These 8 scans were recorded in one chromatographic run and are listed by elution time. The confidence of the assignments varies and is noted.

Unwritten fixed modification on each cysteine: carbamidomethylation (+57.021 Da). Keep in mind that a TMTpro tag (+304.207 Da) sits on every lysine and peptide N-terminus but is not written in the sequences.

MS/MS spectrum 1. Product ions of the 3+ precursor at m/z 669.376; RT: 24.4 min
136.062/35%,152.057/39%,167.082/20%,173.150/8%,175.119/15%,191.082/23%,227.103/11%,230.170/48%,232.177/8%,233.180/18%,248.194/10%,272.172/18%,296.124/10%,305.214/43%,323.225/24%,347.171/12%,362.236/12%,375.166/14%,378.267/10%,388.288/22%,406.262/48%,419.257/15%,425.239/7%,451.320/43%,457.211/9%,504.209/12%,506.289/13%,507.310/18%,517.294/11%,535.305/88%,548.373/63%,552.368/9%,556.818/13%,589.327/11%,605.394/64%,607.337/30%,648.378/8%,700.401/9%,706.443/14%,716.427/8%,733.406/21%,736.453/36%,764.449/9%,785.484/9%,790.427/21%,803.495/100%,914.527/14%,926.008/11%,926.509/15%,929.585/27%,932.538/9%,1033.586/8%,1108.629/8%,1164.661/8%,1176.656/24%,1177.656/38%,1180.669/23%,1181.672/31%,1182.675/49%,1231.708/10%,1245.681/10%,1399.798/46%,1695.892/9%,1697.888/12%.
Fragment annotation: 175.119 [y1+ +R] | 272.172 [y2+ +P] | 929.585 [y5+ +PQK] | 1231.708 [y9+] | 1399.798 [y11+ +PA] | 700.401 [y11++] | 419.257 [b1+ +N] | 506.289 [b2+ +S] | 607.337 [b3+ +T] | 589.327 [b3-H2O+] | 305.214 [intact tag]
Ranked matches:
#1 NSTPASGSAPQKPR, probability 75%

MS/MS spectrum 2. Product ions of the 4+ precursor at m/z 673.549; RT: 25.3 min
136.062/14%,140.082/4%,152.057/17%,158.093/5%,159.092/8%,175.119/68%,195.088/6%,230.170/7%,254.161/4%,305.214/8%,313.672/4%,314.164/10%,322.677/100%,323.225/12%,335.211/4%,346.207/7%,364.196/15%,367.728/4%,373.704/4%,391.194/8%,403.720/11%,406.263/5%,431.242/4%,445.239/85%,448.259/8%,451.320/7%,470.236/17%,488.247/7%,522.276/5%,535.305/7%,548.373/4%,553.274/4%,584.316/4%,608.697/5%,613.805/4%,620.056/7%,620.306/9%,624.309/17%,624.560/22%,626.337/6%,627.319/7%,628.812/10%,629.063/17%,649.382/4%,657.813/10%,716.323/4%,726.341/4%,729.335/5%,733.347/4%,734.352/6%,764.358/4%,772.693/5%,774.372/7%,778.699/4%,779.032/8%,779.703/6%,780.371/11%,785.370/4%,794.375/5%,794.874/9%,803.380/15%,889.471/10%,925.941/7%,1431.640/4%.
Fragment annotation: 175.119 [y1+ +R] | 391.194 [y3+ +TD] | 322.677 [y5++ +PR] | 406.263 [b1+ +T] | 535.305 [b2+ +E] | 346.207 [b3++ +R] | 403.720 [b4++ +D] | 158.093 [y1-NH3+] | 626.337 [y5-H2O+] | 627.319 [y5-NH3+] | 313.672 [y5-H2O++] | 314.164 [y5-NH3++] | 364.196 [y6-H3PO4++] | 657.813 [y12-H3PO4++] | 726.341 [y13-H3PO4++] | 803.380 [y15-H3PO4++] | 889.471 [b5-H3PO4+] | 445.239 [b5-H3PO4++] | 522.276 [b7-H3PO4++] | 195.088 [int(GH)] | 254.161 [int(PR)] | 470.236 [int(PRTD)] | 159.092 [imm(W)] | 305.214 [intact tag]
Ranked matches:
#1 TERDT(ph)PGHGSGWAET(ph)PRTDR as its M+1 isotope, probability 98%
Molecular formula: C99[13C]7H167N33[15N]2O43P2
Share of listed intensity explained: 59%
Residues the ladder does not order: T5-T15, P16-R17, T18-D19

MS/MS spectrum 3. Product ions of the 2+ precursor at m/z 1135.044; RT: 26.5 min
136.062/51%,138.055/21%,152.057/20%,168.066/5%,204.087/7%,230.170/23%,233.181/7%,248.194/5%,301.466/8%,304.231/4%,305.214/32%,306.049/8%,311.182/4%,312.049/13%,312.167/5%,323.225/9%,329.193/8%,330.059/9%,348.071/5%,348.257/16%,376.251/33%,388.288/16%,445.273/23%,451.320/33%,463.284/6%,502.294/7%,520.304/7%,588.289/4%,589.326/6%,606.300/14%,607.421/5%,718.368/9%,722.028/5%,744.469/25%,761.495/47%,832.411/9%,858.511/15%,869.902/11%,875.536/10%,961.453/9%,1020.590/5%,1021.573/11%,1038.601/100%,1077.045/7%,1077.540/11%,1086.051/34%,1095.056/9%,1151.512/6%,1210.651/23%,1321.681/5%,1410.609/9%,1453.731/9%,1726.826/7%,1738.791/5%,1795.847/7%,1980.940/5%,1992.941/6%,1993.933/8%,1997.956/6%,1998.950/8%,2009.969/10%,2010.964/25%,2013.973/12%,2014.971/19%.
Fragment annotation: 451.320 [y1+ +K] | 607.421 [y2+ +R] | 761.495 [y4+ +PG] | 875.536 [y5+ +N] | 1038.601 [y6+ +Y] | 1210.651 [y8+ +GD] | 1453.731 [y10+ +NE] | 376.251 [b1+ +A] | 463.284 [b2+ +S] | 520.304 [b3+ +G] | 744.469 [y4-NH3+] | 858.511 [y5-NH3+] | 1021.573 [y6-NH3+] | 1321.681 [y9-H2O+] | 1795.847 [y14-H3PO4+] | 445.273 [b2-H2O+] | 502.294 [b3-H2O+] | 589.326 [b4-H3PO4+] | 718.368 [b5-H3PO4+] | 832.411 [b6-H3PO4+] | 961.453 [b7-H3PO4+] | 1410.609 [b11-H3PO4+] | 348.257 [a1+] | 1086.051 [precursor-H3PO4++] | 311.182 [int(PGR)] | 305.214 [intact tag]
Ranked matches:
#1 ASGS(ph)ENEGDYNPGRK, probability 90%
#2 AS(ph)GSENEGDYNPGRK, probability 10%
Too few site-determining ions to place the modification firmly.
Molecular formula: C79[13C]14H148N23[15N]4O36P
Share of listed intensity explained: 55%
Residues the ladder does not order: S4-E5, N6-E7, G8-D9, P12-G13

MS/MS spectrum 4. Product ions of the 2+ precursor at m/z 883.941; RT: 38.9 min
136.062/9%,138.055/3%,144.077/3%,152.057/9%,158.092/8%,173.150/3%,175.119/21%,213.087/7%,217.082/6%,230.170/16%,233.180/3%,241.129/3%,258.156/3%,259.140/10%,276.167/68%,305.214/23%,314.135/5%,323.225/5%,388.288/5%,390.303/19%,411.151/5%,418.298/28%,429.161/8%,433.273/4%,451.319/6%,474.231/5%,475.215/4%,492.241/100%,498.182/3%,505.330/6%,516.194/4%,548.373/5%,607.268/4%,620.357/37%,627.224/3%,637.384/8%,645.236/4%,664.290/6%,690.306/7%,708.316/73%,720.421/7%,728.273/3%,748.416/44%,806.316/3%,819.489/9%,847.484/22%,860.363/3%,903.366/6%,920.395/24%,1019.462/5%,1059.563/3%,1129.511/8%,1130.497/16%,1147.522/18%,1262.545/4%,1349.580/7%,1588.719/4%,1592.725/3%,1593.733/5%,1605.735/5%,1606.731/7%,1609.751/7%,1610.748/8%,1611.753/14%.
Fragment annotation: 175.119 [y1+ +R] | 276.167 [y2+ +T] | 492.241 [y4+ +SE] | 607.268 [y5+ +D] | 708.316 [y6+ +T] | 920.395 [y8+ +PD] | 1019.462 [y9+ +V] | 1147.522 [y10+ +Q] | 1262.545 [y11+ +D] | 1349.580 [y12+ +S] | 418.298 [b1+ +L] | 505.330 [b2+ +S] | 620.357 [b3+ +D] | 748.416 [b4+ +Q] | 847.484 [b5+ +V] | 1059.563 [b7+ +PD] | 158.092 [y1-NH3+] | 258.156 [y2-H2O+] | 259.140 [y2-NH3+] | 474.231 [y4-H2O+] | 475.215 [y4-NH3+] | 690.306 [y6-H2O+] | 806.316 [y7-NH3+] | 903.366 [y8-NH3+] | 1129.511 [y10-H2O+] | 1130.497 [y10-NH3+] | 390.303 [a1+] | 720.421 [a4+] | 819.489 [a5+] | 213.087 [int(PD)] | 217.082 [int(DT)] | 314.135 [int(PDT)] | 429.161 [int(PDTD)] | 516.194 [int(PDTDS)] | 645.236 [int(PDTDSE)] | 305.214 [intact tag]
Ranked matches:
#1 LSDQVPDTDSETR, probability 99%
Molecular formula: C66[13C]7H120N18[15N]2O30
Share of listed intensity explained: 80%
Residues the ladder does not order: P6-D7, S10-E11

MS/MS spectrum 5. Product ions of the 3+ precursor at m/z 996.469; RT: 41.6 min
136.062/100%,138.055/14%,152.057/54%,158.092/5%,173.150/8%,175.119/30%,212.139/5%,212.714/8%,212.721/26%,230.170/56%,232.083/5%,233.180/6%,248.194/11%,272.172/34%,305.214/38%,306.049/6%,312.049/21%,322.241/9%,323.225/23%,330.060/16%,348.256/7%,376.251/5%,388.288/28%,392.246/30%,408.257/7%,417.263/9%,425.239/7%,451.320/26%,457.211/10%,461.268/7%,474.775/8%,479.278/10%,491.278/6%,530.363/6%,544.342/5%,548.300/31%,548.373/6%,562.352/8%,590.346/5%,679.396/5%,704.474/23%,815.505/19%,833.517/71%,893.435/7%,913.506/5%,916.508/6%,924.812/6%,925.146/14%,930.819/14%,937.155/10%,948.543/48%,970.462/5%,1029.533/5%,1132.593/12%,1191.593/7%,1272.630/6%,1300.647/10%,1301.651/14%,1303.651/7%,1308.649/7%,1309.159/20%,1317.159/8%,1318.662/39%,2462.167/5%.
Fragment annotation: 175.119 [y1+ +R] | 272.172 [y2+ +P] | 704.474 [y3+ +K] | 833.517 [y4+ +E] | 417.263 [y4++] | 948.543 [y5+ +D] | 474.775 [y5++] | 392.246 [b1+ +S] | 479.278 [b2+ +S] | 158.092 [y1-NH3+] | 815.505 [y4-H2O+] | 408.257 [y4-H2O++] | 1132.593 [y7-H3PO4+] | 1318.662 [y9-H3PO4+] | 461.268 [b2-H2O+] | 548.300 [b3-H3PO4+] | 305.214 [intact tag]
Ranked matches:
#1 SSS(ph)FSEEKGES(ph)DDEKPR as its M+1 isotope, probability 65%
#2 SSSFS(ph)EEKGES(ph)DDEKPR as its M+1 isotope, probability 25%
Too few site-determining ions to place the modification firmly.

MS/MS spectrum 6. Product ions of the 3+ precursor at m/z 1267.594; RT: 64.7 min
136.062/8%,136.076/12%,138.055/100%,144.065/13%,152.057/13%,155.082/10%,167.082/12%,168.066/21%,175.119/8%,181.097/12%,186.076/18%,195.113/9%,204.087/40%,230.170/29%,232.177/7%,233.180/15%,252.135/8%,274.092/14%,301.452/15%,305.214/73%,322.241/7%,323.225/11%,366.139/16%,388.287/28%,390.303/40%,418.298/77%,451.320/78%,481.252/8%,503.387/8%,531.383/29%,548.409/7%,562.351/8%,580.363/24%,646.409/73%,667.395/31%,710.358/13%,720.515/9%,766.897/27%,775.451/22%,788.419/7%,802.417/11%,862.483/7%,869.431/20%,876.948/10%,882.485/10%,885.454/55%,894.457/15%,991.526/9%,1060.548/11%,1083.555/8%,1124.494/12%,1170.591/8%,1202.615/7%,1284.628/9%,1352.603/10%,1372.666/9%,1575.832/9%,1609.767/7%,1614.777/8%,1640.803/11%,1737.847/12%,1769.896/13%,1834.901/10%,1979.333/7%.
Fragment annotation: 451.320 [y1+ +K] | 580.363 [y2+ +E] | 667.395 [y3+ +S] | 882.485 [y5+ +SQ] | 1083.555 [y7+ +SN] | 1170.591 [y8+ +S] | 1284.628 [y9+ +N] | 1640.803 [y13+] | 1737.847 [y14+ +P] | 869.431 [y14++] | 1834.901 [y15+ +P] | 418.298 [b1+ +L] | 531.383 [b2+ +L] | 646.409 [b3+ +D] | 775.451 [b4+ +E] | 862.483 [b5+ +S] | 991.526 [b6+ +E] | 562.351 [y2-H2O+] | 1060.548 [b7-H3PO4+] | 1202.615 [b9-H3PO4+] | 766.897 [b12-H3PO4++] | 802.417 [b13-H3PO4++] | 390.303 [a1+] | 503.387 [a2+] | 195.113 [int(PP)] | 305.214 [intact tag]
Ranked matches:
#1 LLDESES(ph)AASSRAPS(ph)PPPTASNSSNSQSEK as its M+1 isotope, probability 90%
Molecular formula: C138[13C]14H251N39[15N]4O65P2
Share of listed intensity explained: 51%
Residues the ladder does not order: S7-S15, P18-S21, S24-N25, S26-Q27

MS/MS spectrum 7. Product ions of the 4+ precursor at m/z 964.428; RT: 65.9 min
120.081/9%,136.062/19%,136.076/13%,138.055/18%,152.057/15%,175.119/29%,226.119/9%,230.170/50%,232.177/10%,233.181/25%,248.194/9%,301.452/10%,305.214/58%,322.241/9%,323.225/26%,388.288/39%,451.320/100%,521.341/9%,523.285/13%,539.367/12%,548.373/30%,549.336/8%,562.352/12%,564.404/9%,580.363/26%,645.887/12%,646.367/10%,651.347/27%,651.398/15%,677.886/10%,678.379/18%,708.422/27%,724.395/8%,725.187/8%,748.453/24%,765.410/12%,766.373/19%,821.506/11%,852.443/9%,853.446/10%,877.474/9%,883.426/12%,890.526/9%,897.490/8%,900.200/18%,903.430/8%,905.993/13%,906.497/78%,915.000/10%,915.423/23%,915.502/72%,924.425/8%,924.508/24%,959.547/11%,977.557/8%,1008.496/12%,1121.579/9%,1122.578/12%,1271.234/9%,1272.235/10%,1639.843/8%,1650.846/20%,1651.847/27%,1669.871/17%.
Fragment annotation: 175.119 [y1+ +R] | 651.347 [y5+] | 766.373 [y6+ +D] | 903.430 [y7+ +H] | 136.076 [imm(Y)] | 305.214 [intact tag]
Ranked matches:
#1 GLKEGINPGY(ph)DDY(ph)ADSDEDQHDAYLER as its M+1 isotope, probability 40%
#2 GLKEGINPGY(ph)DDYADS(ph)DEDQHDAYLER as its M+1 isotope, probability 10%
#3 GLKEGINPGYDDY(ph)ADS(ph)DEDQHDAYLER as its M+1 isotope, probability 5%
Too few site-determining ions to place the modification firmly.

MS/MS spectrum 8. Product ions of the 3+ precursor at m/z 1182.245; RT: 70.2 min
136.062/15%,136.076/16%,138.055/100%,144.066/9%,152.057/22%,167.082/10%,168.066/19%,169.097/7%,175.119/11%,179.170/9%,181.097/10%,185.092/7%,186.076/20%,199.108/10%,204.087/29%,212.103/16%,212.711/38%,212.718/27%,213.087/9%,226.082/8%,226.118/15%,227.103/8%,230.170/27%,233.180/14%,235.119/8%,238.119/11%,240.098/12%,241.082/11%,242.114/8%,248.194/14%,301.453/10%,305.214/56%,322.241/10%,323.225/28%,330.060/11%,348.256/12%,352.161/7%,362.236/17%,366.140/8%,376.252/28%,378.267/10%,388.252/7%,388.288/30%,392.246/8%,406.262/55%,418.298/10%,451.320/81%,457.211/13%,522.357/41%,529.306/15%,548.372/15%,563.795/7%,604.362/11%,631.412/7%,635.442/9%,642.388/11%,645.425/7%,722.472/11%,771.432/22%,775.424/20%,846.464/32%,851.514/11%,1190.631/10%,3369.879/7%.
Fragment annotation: 451.320 [y1+ +K] | 522.357 [y2+ +A] | 635.442 [y3+ +I] | 722.472 [y4+ +S] | 851.514 [y5+ +E] | 1190.631 [y8+ +SHD] | 406.262 [b1+ +T] | 604.362 [b3+ +PT] | 775.424 [b5+ +GN] | 846.464 [b6+ +A] | 378.267 [a1+] | 305.214 [intact tag]
Ranked matches:
#1 TPTGNAPS(ph)SESDIDISSPNVSHDESIAK as its M+1 isotope, probability 35%
#2 TPTGNAPSS(ph)ESDIDISSPNVSHDESIAK as its M+1 isotope, probability 25%
#3 TPTGNAPSSESDIDISS(ph)PNVSHDESIAK as its M+1 isotope, probability 10%
#4 TPTGNAPSSES(ph)DIDISSPNVSHDESIAK as its M+1 isotope, probability 10%
Too few site-determining ions to place the modification firmly.

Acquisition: Sample organism: Mus musculus. For digestion, trypsin was used. The peptide ions were fragmented by HCD; the mass spectrometer was Q Exactive HF.